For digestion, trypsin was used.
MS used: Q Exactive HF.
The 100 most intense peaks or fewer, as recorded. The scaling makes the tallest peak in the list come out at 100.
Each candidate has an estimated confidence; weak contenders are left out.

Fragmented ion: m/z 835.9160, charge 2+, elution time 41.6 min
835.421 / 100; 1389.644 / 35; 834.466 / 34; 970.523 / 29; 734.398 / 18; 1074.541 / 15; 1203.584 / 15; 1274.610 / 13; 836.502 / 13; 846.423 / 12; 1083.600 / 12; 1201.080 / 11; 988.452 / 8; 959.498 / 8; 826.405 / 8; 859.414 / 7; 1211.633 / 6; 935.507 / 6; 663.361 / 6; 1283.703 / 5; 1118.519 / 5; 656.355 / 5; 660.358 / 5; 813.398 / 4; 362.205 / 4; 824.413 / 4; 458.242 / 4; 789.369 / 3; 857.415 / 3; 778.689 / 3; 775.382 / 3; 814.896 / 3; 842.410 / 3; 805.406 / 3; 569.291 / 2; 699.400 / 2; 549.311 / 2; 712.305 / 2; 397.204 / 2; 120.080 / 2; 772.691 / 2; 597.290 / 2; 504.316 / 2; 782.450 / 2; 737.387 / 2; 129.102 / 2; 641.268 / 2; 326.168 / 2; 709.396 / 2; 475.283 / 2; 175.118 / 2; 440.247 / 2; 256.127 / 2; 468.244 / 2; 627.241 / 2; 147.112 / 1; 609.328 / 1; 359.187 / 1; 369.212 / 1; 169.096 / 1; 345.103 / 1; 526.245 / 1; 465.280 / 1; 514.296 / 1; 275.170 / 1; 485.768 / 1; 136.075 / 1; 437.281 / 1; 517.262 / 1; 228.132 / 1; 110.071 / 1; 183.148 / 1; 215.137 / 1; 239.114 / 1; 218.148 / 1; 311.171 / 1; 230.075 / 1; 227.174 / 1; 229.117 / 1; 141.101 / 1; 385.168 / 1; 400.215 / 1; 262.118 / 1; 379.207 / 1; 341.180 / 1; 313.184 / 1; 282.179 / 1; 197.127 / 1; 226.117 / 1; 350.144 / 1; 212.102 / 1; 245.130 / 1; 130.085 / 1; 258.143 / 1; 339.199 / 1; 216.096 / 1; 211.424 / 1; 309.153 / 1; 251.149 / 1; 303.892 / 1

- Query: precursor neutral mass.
  Multiplying (m/z − 1.00728) by 2 gives a neutral mass of 1669.817 Da.

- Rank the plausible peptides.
  APIDAEDIADLTEAAR, 99%

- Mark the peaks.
  141.101 = a(2) | 169.096 = b(2) | 175.118 = y(1) | 282.179 = b(3) | 326.168 = internal PID | 369.212 = a(4) | 397.204 = b(4) | 440.247 = a(5) | 468.244 = b(5) | 526.245 = internal PIDAE | 569.291 = a(6) | 597.290 = b(6) | 660.358 = y(6) | 712.305 = b(7) | 775.382 = y(7) | 846.423 = y(8) | 959.498 = y(9) | 1074.541 = y(10) | 1203.584 = y(11) | 1274.610 = y(12) | 1389.644 = y(13)

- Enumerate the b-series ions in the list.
  b2, b3, b4, b5, b6 and b7.

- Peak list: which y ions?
  y1, y6, y7, y8, y9, y10, y11, y12 and y13.

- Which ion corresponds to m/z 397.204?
  The ion b(4) gives the peak at m/z 397.204; it corresponds to the first 4 residues (APID), charge 1+.